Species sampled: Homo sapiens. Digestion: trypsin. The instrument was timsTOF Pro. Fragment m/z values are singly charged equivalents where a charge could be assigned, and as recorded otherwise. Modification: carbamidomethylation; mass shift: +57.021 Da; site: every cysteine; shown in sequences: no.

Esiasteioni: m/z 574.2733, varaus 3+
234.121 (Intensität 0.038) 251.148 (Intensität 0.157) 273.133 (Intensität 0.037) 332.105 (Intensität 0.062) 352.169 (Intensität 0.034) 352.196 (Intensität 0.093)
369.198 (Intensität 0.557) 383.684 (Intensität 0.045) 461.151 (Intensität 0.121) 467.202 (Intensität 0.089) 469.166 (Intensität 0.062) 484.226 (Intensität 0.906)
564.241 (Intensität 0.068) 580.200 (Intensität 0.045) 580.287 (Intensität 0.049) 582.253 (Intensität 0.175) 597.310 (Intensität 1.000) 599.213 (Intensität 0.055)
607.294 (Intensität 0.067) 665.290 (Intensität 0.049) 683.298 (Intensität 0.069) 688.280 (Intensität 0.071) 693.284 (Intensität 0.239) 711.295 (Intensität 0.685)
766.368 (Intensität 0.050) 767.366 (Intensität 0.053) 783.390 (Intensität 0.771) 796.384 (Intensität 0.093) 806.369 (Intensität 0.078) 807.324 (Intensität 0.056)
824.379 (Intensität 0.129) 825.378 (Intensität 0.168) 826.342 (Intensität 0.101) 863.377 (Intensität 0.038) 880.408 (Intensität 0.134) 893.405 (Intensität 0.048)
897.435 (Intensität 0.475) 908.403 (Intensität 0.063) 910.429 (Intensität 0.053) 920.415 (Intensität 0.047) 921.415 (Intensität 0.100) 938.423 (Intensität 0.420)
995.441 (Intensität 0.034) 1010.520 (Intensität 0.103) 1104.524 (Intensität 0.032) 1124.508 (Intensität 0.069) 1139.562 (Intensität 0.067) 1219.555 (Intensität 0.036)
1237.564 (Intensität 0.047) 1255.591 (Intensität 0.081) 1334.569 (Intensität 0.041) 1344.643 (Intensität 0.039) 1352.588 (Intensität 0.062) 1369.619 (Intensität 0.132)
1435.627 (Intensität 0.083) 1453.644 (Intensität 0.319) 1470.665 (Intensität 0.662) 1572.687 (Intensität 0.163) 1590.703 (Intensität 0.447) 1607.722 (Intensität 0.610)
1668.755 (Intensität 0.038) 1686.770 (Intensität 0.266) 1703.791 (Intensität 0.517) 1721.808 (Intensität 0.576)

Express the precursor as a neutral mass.
Neutral mass = 3 × (m/z − 1.00728) = 1719.798 Da.

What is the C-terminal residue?
R, arginine.

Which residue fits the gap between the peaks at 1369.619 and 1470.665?
The residue mass of threonine (T) is 101.048, which matches the gap of 101.046.

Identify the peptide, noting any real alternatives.
- LHTDDELNWLDHGR	confident

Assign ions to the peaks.
y3 = 369.198, y4 = 484.226, y5 = 597.310, y6 = 783.390, y7 = 897.435, y8 = 1010.520, y9 = 1139.562, y11 = 1369.619, y12 = 1470.665, y13 = 1607.722, b2 = 251.148, b3 = 352.196, b5 = 582.253, b6 = 711.295, b7 = 824.379, b8 = 938.423, b9 = 1124.508, y3-17 = 352.169, y4-17 = 467.202, y5-17 = 580.287, y6-17 = 766.368, y6-17(2+) = 383.684, y7-17 = 880.408, y12-17 = 1453.644, y13-17 = 1590.703, b5-18 = 564.241, b6-18 = 693.284, b7-18 = 806.369, b8-18 = 920.415, a6 = 683.298, a7 = 796.384, a8 = 910.429, internal TDDE = 461.151, internal HTDD = 469.166

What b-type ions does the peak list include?
b2, b3, b5, b6, b7, b8 and b9.

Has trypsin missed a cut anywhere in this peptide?
None.

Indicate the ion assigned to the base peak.
m/z 597.310 is y5: the last 5 residues (LDHGR), charge 1+.

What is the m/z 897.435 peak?
The identity of the m/z 897.435 peak is y7: the last 7 residues (NWLDHGR), charge 1+.